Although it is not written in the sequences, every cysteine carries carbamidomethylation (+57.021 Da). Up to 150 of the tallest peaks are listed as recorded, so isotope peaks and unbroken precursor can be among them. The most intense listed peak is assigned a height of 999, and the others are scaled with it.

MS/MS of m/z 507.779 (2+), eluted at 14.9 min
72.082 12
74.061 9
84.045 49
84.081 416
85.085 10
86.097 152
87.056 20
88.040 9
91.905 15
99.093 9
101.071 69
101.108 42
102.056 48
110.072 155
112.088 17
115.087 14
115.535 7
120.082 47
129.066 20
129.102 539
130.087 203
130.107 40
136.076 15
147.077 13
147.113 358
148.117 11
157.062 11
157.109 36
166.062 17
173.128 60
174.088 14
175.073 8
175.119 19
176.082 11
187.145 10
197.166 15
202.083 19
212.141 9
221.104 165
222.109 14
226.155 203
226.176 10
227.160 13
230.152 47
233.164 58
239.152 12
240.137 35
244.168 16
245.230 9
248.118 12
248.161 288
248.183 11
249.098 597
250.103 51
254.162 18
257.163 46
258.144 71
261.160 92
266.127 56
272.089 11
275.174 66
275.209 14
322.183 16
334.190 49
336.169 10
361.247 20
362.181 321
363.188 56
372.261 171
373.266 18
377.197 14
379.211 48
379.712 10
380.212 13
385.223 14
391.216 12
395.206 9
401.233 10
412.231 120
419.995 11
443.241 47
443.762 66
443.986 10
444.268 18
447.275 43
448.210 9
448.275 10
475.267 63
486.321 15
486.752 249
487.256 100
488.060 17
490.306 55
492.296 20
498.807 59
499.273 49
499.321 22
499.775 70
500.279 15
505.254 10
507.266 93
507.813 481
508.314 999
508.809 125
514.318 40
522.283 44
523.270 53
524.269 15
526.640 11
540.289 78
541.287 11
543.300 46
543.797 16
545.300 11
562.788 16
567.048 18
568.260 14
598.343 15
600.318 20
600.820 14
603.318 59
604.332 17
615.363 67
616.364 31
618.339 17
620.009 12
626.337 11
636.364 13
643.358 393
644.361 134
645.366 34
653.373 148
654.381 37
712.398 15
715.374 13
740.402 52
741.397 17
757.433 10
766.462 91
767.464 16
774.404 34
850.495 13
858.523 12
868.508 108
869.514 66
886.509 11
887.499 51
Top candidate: (pyro)-QHLLQHQK, confident, 99%
Mods: cyclisation to pyroglutamate on the N-terminus
Formula: C45H71N15O12
Calculated monoisotopic mass: 1013.5407 Da
Cleavages seen: 6 of 7
Organism: Homo sapiens
Neutral mass: 1013.543 Da
Order not shown by the fragments: Q1-H2
Assigned peaks:
* 84.045 = a1
* 84.081 = immonium K-NH3
* 85.085 = immonium K-NH3+i
* 86.097 = immonium L/I
* 101.071 = immonium Q
* 101.108 = immonium K
* 110.072 = immonium H
* 129.102 = y1-H2O
* 130.087 = y1-NH3
* 130.107 = y1-H2O+i
* 147.113 = y1
* 148.117 = y1+i
* 221.104 = a2
* 222.109 = a2+i
* 249.098 = b2
* 250.103 = b2+i
* 257.163 = y2-H2O
* 258.144 = y2-NH3
* 275.174 = y2
* 334.190 = a3
* 362.181 = b3
* 379.211 = int LQH
* 380.212 = int LQH+i
* 395.206 = y3-NH3
* 412.231 = y3
* 447.275 = a4
* 448.275 = a4+i
* 475.267 = b4
* 492.296 = int HLLQ
* 507.266 = int LQHQ
* 540.289 = y4
* 541.287 = y4+i
* 653.373 = y5
* 654.381 = y5+i
* 766.462 = y6
* 767.464 = y6+i

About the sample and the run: Origin (species): Homo sapiens. Conditions of this sample: strain: U2OS; treatment: untreated; time: 0 h; extract: His10-SUMO-2 conjugate purification (denaturing). Cleaved with trypsin. Dissociation method: HCD.